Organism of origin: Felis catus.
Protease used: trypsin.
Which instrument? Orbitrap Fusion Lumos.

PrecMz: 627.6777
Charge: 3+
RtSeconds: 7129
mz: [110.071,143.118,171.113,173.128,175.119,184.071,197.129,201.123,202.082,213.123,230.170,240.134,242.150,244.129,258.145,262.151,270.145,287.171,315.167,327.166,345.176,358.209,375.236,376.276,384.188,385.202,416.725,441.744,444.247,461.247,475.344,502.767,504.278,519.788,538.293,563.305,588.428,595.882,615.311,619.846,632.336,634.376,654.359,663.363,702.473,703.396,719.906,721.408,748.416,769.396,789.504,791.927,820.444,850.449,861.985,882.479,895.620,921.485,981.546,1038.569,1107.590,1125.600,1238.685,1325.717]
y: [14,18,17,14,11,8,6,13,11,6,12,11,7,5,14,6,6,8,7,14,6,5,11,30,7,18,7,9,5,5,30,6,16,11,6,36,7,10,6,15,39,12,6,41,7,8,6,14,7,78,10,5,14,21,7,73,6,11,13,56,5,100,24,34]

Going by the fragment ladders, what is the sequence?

The 3+ precursor ion, m/z 627.6777, has neutral mass 1880.011 Da.

y ladder (C-terminus first), start = water + proton (19.018):
y1 175.119: +156.101 = R
y2 262.151: +87.032 = S
y3 375.236: +113.085 = L/I
y4 504.278: +129.042 = E
y5 632.336: +128.058 = Q
y6 769.396: +137.060 = H
y7 882.479: +113.083 = L/I
y8 981.546: +99.067 = V
y9 1038.569: +57.023 = G
y10 1125.600: +87.031 = S
y11 1238.685: +113.085 = L/I
y12 1325.717: +87.032 = S
Intact peptide (MH+) less the final y ion: 555.30 = a gap, not read here

Sequence with mass gaps: {555.30}SLSGVLHQELSR. Mass does not tell L from I, so L stands for either.

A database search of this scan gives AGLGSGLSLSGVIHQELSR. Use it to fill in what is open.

AGLGSGL accounts for the 555.30 gap (calc. 555.302).
Calculated mass 1880.012 Da; observed 1880.011 Da.

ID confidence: 99%
Assigned peaks:
110.071 → H immonium
143.118 → internal GL-CO
171.113 → internal GL
173.128 → internal LS-CO
175.119 → y(1)
184.071 → internal GSG-H2O
201.123 → internal LS
202.082 → internal GSG
240.134 → internal LGS-H2O
242.150 → b(3)
244.129 → y(4)-NH3 2+
258.145 → internal LGS
262.151 → y(2)
315.167 → internal GLGS
345.176 → internal SGLS
358.209 → y(3)-NH3
375.236 → y(3)
385.202 → y(6) 2+
441.744 → y(7) 2+
504.278 → y(4)
519.788 → y(9) 2+
538.293 → b(7)-H2O
563.305 → y(10) 2+
615.311 → y(5)-NH3
619.846 → y(11) 2+
632.336 → y(5)
654.359 → y(12)-H2O 2+
663.363 → y(12) 2+
719.906 → y(13) 2+
748.416 → y(14) 2+
769.396 → y(6)
791.927 → y(15) 2+
820.444 → y(16) 2+
882.479 → y(7)
981.546 → y(8)
1038.569 → y(9)
1107.590 → y(10)-H2O
1125.600 → y(10)
1238.685 → y(11)
1325.717 → y(12)